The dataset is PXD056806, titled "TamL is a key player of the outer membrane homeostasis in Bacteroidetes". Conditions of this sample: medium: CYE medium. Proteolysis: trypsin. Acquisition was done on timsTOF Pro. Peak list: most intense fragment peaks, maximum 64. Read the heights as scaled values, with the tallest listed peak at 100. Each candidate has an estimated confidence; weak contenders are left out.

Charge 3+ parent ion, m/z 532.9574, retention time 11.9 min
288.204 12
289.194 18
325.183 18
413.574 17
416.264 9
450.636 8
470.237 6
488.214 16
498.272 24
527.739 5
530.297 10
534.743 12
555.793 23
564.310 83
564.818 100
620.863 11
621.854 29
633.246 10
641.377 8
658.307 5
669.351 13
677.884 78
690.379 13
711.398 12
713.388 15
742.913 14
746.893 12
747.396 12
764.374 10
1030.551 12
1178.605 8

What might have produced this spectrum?
NGANLPEDKKNQLR, very strong, 99%

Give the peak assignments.
- y2, 288.204
- y3, 416.264
- b5, 470.237
- y4, 530.297
- y9-17^2, 555.793
- y9^2, 564.310
- y10^2, 620.863
- y5-17, 641.377
- y11-17^2, 669.351
- y11^2, 677.884
- y12^2, 713.388
- y8, 1030.551

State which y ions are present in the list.
y2, y3, y4, y8, y9, y10, y11 and y12.

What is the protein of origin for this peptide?
Peptidase M3 (BKM63_03490, A0A1J7BXC1), residues 143 to 156 (other genes whose proteins hold it: 1).